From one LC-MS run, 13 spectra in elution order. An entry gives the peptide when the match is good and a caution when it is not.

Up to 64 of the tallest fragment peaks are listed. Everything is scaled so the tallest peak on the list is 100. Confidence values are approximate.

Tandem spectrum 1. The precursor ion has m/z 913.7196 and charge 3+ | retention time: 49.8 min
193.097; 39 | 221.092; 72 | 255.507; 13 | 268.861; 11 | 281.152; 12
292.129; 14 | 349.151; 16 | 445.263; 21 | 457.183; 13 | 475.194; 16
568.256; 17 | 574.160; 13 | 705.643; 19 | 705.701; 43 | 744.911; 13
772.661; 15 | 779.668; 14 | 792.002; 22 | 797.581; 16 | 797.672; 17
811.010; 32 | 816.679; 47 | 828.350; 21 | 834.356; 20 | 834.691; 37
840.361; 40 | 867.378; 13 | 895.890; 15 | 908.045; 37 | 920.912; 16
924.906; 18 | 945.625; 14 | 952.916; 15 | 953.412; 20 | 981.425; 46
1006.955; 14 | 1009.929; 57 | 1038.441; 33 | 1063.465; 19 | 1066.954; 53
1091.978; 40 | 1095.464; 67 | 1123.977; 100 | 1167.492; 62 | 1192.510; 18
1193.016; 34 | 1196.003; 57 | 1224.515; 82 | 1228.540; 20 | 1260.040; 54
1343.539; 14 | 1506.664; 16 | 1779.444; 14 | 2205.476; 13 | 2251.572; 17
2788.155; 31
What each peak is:
  445.26 y3
  568.26 y8²⁺
  867.38 y16²⁺
  895.89 y17²⁺
  952.92 y19²⁺
  981.43 y20²⁺
  1009.93 y21²⁺
  1038.44 y22²⁺
  1066.95 y23²⁺
  1095.46 y24²⁺
  1123.98 y25²⁺
  1167.49 y26²⁺
  1196.00 y27²⁺
  1224.52 y28²⁺
  816.68 y28³⁺
  1260.04 y29²⁺
  840.36 y29³⁺
  221.09 b2
  292.13 b3
  349.15 b4
  920.91 y19-CH4SO²⁺
  1063.47 y24-CH4SO²⁺
  1091.98 y25-CH4SO²⁺
  1192.51 y28-CH4SO²⁺
  475.19 b6-H2O
  193.10 a2
  908.05 precursor-NH3³⁺
  953.41 y19²⁺ 13C
  1193.02 y28-CH4SO²⁺ 13C
Peptide call: GYAGGSGGGGGGGGGGGGGGGQQNWM[Oxidation]QN[Deamidated]NRR [0.50] / GYAGGSGGGGGGGGGGGGGGGQQN[Deamidated]WM[Oxidation]QNNRR [0.20] / GYAGGSGGGGGGGGGGGGGGGQQNWM[Oxidation]Q[Deamidated]NNRR [0.15]
Localization is not certain.

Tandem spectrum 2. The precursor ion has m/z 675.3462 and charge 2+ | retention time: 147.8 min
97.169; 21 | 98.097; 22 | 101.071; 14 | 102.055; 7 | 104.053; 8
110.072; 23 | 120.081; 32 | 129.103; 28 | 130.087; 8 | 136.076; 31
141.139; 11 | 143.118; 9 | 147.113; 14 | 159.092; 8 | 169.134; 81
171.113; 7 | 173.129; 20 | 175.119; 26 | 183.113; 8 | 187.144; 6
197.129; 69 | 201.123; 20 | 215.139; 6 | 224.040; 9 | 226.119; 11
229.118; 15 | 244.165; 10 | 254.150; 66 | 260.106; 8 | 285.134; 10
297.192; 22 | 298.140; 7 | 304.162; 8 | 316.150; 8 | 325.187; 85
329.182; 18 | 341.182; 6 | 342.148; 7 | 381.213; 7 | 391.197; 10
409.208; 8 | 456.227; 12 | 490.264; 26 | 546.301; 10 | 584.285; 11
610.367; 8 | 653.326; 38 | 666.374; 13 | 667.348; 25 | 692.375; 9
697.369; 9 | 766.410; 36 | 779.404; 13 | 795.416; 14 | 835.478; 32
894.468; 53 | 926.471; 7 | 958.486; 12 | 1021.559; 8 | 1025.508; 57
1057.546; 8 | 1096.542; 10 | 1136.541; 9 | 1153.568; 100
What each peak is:
  175.12 y1
  304.16 y2
  490.26 y4
  653.33 y5
  766.41 y6
  894.47 y7
  1025.51 y8
  1096.54 y9
  1153.57 y10
  197.13 b2
  254.15 b3
  325.19 b4
  456.23 b5
  584.29 b6
  697.37 b7
  1136.54 y10-NH3
  98.10 a1
  169.13 a2
  297.19 a4
  201.12 int VE-CO
  229.12 int VE
  260.11 int MQ
  298.14 int SVE-H2O
  316.15 int SVE
  101.07 imm Q
  102.06 imm E
  104.05 imm M
  136.08 imm Y
Peptide call: [Delta:H(2)C(2)]-VAGAMQLYSVER [0.85]
Source protein: Clathrin heavy chain (Chc, P29742)

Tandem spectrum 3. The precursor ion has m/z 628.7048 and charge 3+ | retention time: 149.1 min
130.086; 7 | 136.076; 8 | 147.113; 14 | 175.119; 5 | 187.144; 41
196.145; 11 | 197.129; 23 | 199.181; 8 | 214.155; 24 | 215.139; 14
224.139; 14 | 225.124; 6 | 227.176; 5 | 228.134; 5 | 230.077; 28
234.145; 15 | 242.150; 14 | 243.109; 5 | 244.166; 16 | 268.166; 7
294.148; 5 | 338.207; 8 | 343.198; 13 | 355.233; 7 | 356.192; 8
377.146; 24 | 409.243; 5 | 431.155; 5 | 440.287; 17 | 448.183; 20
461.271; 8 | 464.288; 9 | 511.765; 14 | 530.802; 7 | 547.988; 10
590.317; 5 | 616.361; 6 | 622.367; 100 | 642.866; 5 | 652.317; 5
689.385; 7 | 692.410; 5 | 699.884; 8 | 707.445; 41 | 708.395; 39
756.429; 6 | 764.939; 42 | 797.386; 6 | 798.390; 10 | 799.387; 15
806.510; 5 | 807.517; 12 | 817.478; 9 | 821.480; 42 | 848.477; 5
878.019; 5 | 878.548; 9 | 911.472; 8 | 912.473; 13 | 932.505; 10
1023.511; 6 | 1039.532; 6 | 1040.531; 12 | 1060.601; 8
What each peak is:
  147.11 y1
  234.15 y2
  461.27 y4
  590.32 y5
  689.39 y6
  817.48 y7
  409.24 y7²⁺
  932.51 y8
  1060.60 y9
  530.80 y9²⁺
  708.40 y12²⁺
  764.94 y13²⁺
  821.48 y14²⁺
  547.99 y14³⁺
  878.02 y15²⁺
  242.15 b2
  355.23 b3
  130.09 y1-NH3
  642.87 y11-NH3²⁺
  699.88 y12-NH3²⁺
  756.43 y13-NH3²⁺
  224.14 b2-H2O
  225.12 b2-NH3
  338.21 b3-NH3
  692.41 b6-H2O
  214.16 a2
  622.37 precursor-H2O³⁺
  199.18 int LI-CO
  227.18 int LI
  228.13 int IN
  243.11 int NQ
  343.20 int DKV
  356.19 int INQ
Peptide call: QLIINQIKDKVENISK at M+1 [0.99]
Elemental formula: C83H147N23O26

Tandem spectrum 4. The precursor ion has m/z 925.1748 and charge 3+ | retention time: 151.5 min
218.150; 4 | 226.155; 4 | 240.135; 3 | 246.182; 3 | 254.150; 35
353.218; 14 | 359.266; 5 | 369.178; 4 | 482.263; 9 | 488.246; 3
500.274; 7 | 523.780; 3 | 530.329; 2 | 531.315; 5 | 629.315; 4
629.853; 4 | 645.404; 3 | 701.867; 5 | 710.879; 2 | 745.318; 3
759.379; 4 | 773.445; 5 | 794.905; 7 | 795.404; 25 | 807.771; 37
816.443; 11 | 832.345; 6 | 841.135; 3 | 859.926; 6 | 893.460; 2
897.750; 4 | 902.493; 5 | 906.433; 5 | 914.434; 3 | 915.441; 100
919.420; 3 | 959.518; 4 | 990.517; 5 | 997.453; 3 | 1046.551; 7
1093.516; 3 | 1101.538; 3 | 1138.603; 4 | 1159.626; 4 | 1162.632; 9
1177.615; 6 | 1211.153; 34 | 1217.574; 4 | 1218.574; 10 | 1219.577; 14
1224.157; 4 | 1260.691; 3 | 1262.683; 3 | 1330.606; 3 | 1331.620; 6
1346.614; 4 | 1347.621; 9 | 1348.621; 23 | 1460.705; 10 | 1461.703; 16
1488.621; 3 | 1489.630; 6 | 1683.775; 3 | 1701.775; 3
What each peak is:
  218.15 y2
  530.33 y6
  773.45 y8
  959.52 y10
  1046.55 y11
  523.78 y11²⁺
  1159.63 y12
  629.85 y13²⁺
  1162.63 y22²⁺
  1211.15 y23²⁺
  807.77 y23³⁺
  1260.69 y24²⁺
  254.15 b2
  353.22 b3
  701.87 b12²⁺
  226.16 a2
Peptide call: [Delta:H(2)C(2)]-INVPPQQVQKDEIVISGEKDAVAAAK [0.35]

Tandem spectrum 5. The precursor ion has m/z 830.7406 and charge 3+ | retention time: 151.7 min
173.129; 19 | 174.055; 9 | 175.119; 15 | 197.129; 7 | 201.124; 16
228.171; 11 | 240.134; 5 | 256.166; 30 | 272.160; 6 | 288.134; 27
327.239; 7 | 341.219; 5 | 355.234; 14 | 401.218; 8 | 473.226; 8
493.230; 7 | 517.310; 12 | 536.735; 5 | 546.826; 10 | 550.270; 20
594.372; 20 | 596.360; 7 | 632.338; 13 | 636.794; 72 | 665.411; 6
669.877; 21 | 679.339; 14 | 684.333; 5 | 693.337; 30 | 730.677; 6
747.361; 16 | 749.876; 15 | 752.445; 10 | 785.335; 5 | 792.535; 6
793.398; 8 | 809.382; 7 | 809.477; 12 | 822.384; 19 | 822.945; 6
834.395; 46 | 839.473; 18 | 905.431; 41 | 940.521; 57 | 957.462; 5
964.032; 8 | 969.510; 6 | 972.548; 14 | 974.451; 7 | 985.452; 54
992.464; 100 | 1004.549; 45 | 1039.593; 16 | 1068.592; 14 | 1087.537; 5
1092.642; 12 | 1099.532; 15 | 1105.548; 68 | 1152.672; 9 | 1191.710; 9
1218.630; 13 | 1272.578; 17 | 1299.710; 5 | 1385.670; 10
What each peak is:
  175.12 y1
  517.31 y4
  632.34 y5
  747.36 y6
  834.40 y7
  905.43 y8
  992.46 y9
  1105.55 y10
  1218.63 y11
  201.12 b2
  272.16 b3
  822.38 b7
  985.45 b8
  493.23 b8²⁺
  1272.58 b10
  636.79 b10²⁺
  1385.67 b11
  749.88 b12²⁺
  793.40 b13²⁺
  974.45 y9-H2O
  1087.54 y10-H2O
  401.22 b4-H2O
  684.33 b11-H2O²⁺
  173.13 a2
  957.46 a8
  288.13 int PW[Trp->Kynurenin]
Peptide call: TVAFHHEYPW[Trp->Kynurenin]ILSASDDQTIR [0.90]
Elemental formula: C112H164N30O35
Source protein: Coatomer subunit alpha (alphaCOP, O77285)

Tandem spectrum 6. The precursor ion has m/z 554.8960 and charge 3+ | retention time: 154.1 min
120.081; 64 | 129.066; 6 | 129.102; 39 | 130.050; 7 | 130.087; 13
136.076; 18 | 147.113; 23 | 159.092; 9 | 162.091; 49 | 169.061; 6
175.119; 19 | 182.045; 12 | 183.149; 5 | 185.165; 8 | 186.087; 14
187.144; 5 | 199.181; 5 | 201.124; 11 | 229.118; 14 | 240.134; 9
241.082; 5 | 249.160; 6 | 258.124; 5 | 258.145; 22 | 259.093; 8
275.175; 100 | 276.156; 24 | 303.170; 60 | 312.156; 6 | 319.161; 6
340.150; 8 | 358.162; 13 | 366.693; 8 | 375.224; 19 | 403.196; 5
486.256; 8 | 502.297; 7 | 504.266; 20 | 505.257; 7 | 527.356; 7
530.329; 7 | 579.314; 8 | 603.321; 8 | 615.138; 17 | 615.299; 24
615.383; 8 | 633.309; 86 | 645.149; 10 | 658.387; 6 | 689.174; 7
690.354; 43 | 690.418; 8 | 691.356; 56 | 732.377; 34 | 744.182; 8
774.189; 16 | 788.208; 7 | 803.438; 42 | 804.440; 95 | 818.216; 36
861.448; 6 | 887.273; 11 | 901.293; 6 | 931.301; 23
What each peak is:
  147.11 y1
  276.16 y2
  375.22 y3
  504.27 y4
  633.31 y5
  732.38 y6
  366.69 y6²⁺
  186.09 b2
  689.17 b6
  818.22 b7
  931.30 b8
  129.10 y1-H2O
  130.09 y1-NH3
  258.15 y2-H2O
  486.26 y4-H2O
  615.30 y5-H2O
  169.06 b2-NH3
  340.15 int VEE-H2O
  358.16 int VEE
  120.08 imm F
Peptide call: GQFSTDELVEEVEK, carrying an iron(III) ion in place of three protons (+52.911 Da) at an undetermined site [0.90]
Source protein: Clathrin heavy chain (Chc, P29742)

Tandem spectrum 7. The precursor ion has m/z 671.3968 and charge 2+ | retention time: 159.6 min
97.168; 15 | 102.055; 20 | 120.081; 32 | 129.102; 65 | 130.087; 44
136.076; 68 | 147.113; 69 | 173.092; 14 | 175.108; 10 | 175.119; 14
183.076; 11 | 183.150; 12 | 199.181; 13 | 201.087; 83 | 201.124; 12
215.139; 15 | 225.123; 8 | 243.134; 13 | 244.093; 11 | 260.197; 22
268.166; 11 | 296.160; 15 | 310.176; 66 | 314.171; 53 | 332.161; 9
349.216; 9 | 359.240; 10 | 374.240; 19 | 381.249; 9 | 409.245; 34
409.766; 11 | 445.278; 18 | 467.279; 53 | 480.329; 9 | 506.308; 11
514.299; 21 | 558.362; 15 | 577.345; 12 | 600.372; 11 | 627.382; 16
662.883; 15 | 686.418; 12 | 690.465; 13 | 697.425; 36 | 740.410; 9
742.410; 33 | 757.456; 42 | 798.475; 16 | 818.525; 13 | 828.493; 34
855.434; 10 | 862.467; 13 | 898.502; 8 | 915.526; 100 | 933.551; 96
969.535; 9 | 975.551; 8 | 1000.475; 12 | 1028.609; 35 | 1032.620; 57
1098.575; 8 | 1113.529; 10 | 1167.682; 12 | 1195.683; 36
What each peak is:
  147.11 y1
  260.20 y2
  374.24 y3
  445.28 y4
  558.36 y5
  686.42 y6
  757.46 y7
  828.49 y8
  915.53 y9
  1028.61 y10
  201.09 b2
  314.17 b3
  129.10 y1-H2O
  130.09 y1-NH3
  898.50 y9-NH3
  183.08 b2-H2O
  296.16 b3-H2O
  409.25 b4-H2O
  102.06 a1
  173.09 a2
  662.88 precursor-NH3²⁺
  201.12 int LS
Peptide call: EALLSAAQLANLK [0.75]

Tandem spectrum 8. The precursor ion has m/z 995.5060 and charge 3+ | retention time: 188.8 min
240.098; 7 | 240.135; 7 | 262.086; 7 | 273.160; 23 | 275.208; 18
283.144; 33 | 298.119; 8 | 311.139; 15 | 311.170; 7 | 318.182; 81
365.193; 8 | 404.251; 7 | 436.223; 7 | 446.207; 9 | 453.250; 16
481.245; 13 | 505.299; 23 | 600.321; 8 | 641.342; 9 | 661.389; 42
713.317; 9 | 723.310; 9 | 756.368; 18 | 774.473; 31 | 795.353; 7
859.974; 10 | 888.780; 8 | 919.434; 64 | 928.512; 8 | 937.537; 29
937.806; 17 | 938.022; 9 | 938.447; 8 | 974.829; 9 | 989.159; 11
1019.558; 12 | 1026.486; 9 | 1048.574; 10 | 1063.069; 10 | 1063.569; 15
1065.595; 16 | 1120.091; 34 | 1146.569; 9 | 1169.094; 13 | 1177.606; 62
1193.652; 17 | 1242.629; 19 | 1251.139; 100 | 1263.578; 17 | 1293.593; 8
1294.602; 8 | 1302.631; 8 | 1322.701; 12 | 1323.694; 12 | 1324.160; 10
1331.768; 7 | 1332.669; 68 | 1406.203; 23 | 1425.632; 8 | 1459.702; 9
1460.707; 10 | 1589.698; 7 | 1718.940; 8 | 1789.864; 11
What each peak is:
  275.21 y2
  404.25 y3
  505.30 y4
  661.39 y6
  774.47 y7
  937.54 y8
  1065.60 y9
  1193.65 y10
  1322.70 y11
  1718.94 y15
  859.97 y15²⁺
  938.02 y16²⁺
  1019.56 y17²⁺
  1063.07 y18²⁺
  1120.09 y19²⁺
  1177.61 y20²⁺
  1251.14 y21²⁺
  1332.67 y22²⁺
  888.78 y22³⁺
  1406.20 y23²⁺
  937.81 y23³⁺
  318.18 b3
  481.25 b4
  1263.58 b10
  1459.70 b12
  1048.57 y9-NH3
  1169.09 y20-NH3²⁺
  1242.63 y21-NH3²⁺
  1324.16 y22-NH3²⁺
  453.25 a4
  283.14 int FY-CO
  311.14 int FY
  1063.57 y18²⁺ 13C
  1323.69 y11 13C
  1460.71 b12 13C
Peptide call: GLFYFDNSYRPVSLEQQYIGVTEKK at M+3 [0.99]
Elemental formula: C138H205N33O41
Source protein: U5 small nuclear ribonucleoprotein 200 kDa helicase (Brr2, Q9VUV9)

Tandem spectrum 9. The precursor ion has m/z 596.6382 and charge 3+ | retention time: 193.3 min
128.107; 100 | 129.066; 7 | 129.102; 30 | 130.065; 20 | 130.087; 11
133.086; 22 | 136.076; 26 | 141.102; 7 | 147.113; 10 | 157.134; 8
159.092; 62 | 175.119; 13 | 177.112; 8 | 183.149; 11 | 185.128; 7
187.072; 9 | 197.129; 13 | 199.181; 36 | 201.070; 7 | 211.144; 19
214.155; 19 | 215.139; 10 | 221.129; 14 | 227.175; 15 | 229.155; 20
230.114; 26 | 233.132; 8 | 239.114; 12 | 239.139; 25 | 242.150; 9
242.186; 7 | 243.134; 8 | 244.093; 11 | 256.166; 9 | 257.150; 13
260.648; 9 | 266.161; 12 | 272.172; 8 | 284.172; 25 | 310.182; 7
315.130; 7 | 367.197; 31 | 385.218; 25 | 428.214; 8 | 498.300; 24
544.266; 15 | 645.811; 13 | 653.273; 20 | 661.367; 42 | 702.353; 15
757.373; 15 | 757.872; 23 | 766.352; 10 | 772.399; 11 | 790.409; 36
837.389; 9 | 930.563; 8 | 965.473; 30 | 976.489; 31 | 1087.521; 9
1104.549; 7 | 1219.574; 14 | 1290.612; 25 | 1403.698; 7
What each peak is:
  147.11 y1
  284.17 y2
  385.22 y3
  661.37 y5
  790.41 y6
  976.49 y7
  1104.55 y8
  1219.57 y9
  645.81 y10²⁺
  702.35 y11²⁺
  257.15 b2
  1290.61 b10
  1403.70 b11
  129.10 y1-H2O
  130.09 y1-NH3
  266.16 y2-H2O
  772.40 y6-H2O
  1087.52 y8-NH3
  544.27 y8-NH3²⁺
  757.37 y12-H2O²⁺
  757.87 y12-NH3²⁺
  239.14 b2-H2O
  367.20 b3-H2O
  128.11 a1
  229.16 a2
  157.13 int IA-CO
  185.13 int IA
  187.07 int AD
  197.13 int LT-H2O
  214.16 int QI-CO
  215.14 int LT
  230.11 int TQ
  239.11 int TH
  242.15 int QI
  244.09 int DQ
  315.13 int ADQ
  428.21 int QIAD
  136.08 imm Y
  159.09 imm W
Peptide call: [Acetyl]-LTQIADQWEYLTHK [0.75]

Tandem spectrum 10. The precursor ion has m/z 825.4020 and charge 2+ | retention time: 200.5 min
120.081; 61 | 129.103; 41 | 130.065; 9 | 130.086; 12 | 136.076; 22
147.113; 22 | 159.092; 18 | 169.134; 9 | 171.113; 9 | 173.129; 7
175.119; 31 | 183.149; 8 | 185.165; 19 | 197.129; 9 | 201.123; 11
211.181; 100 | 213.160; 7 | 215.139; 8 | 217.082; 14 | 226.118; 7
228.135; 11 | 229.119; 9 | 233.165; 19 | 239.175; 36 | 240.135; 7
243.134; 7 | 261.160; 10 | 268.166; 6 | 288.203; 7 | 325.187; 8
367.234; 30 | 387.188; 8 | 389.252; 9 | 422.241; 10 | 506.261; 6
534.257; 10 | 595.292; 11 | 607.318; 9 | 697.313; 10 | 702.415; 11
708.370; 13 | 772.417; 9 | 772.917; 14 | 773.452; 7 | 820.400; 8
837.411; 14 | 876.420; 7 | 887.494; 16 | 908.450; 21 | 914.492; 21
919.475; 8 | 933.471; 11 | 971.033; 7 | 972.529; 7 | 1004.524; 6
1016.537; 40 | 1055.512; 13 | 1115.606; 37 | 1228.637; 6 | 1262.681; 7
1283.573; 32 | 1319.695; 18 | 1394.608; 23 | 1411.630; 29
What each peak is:
  147.11 y1
  422.24 y3
  607.32 y5
  708.37 y6
  837.41 y7
  908.45 y8
  1055.51 y9
  1283.57 y10
  1411.63 y11
  239.18 b2
  367.23 b3
  595.29 b4
  129.10 y1-H2O
  130.09 y1-NH3
  1394.61 y11-NH3
  697.31 y11-H2O²⁺
  211.18 a2
  120.08 imm F
Peptide call: [Delta:H(2)C(2)]-VIQC[Nethylmaleimide]FAETGQFQK [0.80]

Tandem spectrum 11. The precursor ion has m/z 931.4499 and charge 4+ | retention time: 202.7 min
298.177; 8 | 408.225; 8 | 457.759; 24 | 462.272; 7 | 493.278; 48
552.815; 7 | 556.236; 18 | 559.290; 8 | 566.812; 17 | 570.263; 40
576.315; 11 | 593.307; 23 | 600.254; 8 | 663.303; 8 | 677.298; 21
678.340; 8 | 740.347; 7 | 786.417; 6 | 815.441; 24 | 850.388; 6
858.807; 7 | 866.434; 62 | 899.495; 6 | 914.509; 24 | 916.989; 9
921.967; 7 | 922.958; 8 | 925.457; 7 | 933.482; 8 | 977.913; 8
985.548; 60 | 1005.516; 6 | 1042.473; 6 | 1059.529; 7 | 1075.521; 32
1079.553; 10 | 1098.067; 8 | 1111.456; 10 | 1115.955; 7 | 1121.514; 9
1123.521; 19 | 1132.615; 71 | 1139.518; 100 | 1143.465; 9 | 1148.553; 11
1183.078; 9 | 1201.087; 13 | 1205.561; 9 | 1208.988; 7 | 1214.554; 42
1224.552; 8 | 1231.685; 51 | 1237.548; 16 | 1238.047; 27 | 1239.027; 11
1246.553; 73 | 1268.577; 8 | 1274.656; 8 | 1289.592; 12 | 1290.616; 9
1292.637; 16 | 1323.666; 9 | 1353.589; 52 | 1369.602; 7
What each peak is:
  740.35 y5
  1042.47 y8
  1139.52 y9
  570.26 y9²⁺
  1246.55 y21²⁺
  462.27 b4
  576.32 b5
  815.44 b8
  408.23 b8²⁺
  914.51 b9
  457.76 b9²⁺
  985.55 b10
  493.28 b10²⁺
  1132.62 b11
  566.81 b11²⁺
  1231.69 b12
  1292.64 b24²⁺
  1121.51 y9-H2O
  1214.55 y21-CH4SO²⁺
  1237.55 y21-H2O²⁺
  1238.05 y21-NH3²⁺
  559.29 b5-NH3
  298.18 int PIS
  678.34 int PISGWH
Peptide call: KIGYNPAAVAFVPISGWHGDNM[Oxidation]LEPSTNMPW[Dioxidation]FK [0.25] / KIGYNPAAVAFVPISGWHGDNM[Oxidation]LEPSTNM[Dioxidation]PWFK [0.15]
Localization is not certain.

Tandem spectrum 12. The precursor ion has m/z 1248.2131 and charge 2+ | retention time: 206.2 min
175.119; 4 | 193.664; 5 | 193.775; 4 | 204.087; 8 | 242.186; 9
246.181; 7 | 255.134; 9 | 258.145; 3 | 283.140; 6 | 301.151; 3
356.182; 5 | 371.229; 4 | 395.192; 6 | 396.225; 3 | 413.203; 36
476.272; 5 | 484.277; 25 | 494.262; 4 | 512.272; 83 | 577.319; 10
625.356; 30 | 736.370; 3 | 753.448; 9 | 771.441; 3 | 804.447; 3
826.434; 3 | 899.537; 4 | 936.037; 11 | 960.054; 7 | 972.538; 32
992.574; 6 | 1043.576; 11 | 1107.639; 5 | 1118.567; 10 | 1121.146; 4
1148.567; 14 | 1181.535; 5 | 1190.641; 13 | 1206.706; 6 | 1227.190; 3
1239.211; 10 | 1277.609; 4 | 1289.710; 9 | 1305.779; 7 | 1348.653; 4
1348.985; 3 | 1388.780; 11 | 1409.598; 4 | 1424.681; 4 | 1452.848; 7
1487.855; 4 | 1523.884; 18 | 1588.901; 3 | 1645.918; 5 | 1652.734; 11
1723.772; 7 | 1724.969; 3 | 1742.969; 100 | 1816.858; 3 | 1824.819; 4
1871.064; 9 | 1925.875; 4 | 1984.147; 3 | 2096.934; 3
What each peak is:
  246.18 y2
  476.27 y4
  577.32 y5
  804.45 y7
  972.54 y9
  1043.58 y10
  1190.64 y11
  1289.71 y12
  1388.78 y13
  1487.86 y14
  1588.90 y15
  1645.92 y16
  1742.97 y17
  1871.06 y18
  936.04 y18²⁺
  1984.15 y19
  992.57 y19²⁺
  1121.15 y22²⁺
  255.13 b2
  356.18 b3
  413.20 b4
  512.27 b5
  625.36 b6
  753.45 b7
  1107.64 b11
  1206.71 b12
  1305.78 b13
  1452.85 b14
  1523.88 b15
  960.05 b19²⁺
  1724.97 y17-H2O
  395.19 b4-H2O
  494.26 b5-H2O
  484.28 a5
  1239.21 precursor-H2O²⁺
  242.19 int LK
  258.15 int TGV
  283.14 int PAN
  371.23 int TGVL
  396.23 int PANI
Peptide call: [Delta:H(2)C(2)]-VETGVLKPGTVVVFAPANITTEVK [0.90]
Source protein: Elongation factor 1-alpha 1 (eEF1alpha1, P08736)

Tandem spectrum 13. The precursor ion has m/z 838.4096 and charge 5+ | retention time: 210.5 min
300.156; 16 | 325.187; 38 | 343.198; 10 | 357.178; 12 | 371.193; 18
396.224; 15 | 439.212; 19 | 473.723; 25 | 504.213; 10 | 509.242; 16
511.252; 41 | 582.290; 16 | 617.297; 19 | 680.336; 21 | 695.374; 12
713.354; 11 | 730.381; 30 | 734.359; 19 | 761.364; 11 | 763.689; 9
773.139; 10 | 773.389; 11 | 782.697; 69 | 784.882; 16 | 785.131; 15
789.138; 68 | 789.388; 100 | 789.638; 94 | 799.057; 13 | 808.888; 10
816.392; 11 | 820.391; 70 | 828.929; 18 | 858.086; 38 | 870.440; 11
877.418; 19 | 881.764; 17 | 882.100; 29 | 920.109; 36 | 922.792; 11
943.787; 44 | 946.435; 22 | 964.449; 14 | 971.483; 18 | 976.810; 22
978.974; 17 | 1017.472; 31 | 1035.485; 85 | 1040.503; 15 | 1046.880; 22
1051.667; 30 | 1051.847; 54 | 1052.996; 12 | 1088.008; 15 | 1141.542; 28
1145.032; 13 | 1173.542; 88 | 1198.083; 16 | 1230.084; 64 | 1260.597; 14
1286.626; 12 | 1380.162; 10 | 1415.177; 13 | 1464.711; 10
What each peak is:
  504.21 y3
  617.30 y4
  816.39 y6
  978.97 y15²⁺
  1088.01 y17²⁺
  1145.03 y18²⁺
  763.69 y18³⁺
  1173.54 y19²⁺
  782.70 y19³⁺
  1230.08 y20²⁺
  820.39 y20³⁺
  1286.63 y21²⁺
  858.09 y21³⁺
  881.76 y22³⁺
  920.11 y23³⁺
  1415.18 y24²⁺
  943.79 y24³⁺
  1464.71 y25²⁺
  976.81 y25³⁺
  1051.85 y27³⁺
  877.42 b7
  964.45 b8
  1035.49 b9
  1260.60 b11
  1141.54 y19-CH4SO²⁺
  1198.08 y20-CH4SO²⁺
  946.44 b8-H2O
  1017.47 b9-H2O
  300.16 int DAI
  325.19 int PQV
  357.18 int VADA
  371.19 int ADAI
  396.22 int APQV
  511.25 int PQVAD
  582.29 int PQVADA
  882.10 y22³⁺ 13C
Peptide call: LLEMNLM[Dioxidation]SAPQVADAILGNAM[Oxidation]FTHYDRAHIAQLC[Nethylmaleimide]EK [0.30] / LLEM[Dioxidation]NLMSAPQVADAILGNAM[Oxidation]FTHYDRAHIAQLC[Nethylmaleimide]EK [0.10]
Localization is not certain.

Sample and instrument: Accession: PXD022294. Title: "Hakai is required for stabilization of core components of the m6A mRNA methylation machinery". Species sampled: Drosophila melanogaster. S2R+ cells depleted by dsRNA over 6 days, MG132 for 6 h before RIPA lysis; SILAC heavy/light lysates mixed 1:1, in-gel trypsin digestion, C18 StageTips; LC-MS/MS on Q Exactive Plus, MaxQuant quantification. The sample: strain: S2R+; material: cells; genotype: control knockdown (lacZ dsRNA). Cleavage enzyme: trypsin. How were the spectra acquired? On Q Exactive Plus, using HCD.